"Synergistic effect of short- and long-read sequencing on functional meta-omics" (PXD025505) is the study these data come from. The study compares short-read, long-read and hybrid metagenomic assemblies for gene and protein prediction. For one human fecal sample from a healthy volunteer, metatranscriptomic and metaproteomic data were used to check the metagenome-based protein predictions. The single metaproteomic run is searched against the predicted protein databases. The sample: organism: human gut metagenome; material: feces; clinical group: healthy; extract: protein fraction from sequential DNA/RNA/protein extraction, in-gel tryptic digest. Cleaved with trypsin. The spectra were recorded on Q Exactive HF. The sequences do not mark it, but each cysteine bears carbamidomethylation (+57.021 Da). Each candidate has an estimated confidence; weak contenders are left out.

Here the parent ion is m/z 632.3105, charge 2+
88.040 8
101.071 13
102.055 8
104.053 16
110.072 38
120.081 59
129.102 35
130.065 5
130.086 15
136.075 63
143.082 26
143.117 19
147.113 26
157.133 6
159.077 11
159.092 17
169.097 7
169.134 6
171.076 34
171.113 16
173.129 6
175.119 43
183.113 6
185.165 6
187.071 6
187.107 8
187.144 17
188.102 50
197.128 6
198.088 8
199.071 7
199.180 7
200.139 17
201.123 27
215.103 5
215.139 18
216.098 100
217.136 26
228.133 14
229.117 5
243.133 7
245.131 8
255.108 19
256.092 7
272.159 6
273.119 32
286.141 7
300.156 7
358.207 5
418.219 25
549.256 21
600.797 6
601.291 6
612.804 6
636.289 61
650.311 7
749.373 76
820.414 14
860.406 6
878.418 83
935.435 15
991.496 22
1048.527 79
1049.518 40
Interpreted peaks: imm. E at 102.055, imm. M at 104.053, internal-GL-CO at 143.117, internal-TG at 159.077, imm. W at 159.092, internal-GL at 171.113, internal-LS-CO at 173.129, y1 at 175.119, internal-LS-H2O at 183.113, a2 at 188.102, b2-H2O at 198.088, b2-NH3 at 199.071, internal-LS at 201.123, internal-LE-CO at 215.139, b2 at 216.098, internal-LE at 243.133, b3-H2O at 255.108, b3-NH3 at 256.092, internal-TGL at 272.159, b3 at 273.119, internal-GLE at 300.156, y3 at 418.219, y4 at 549.256, y5 at 636.289, y6 at 749.373, y7-H2O at 860.406, y7 at 878.418, y8 at 991.496, y9 at 1048.527
ID: NTGLELSMGWR (0.99)
Theoretical neutral mass: 1262.6078 Da; Mass error: -1.0 ppm; Backbone bonds with an ion: 8 of 10; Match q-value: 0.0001; Observed mass: 1262.606 Da; Order not shown by the fragments: N1-T2, G9-W10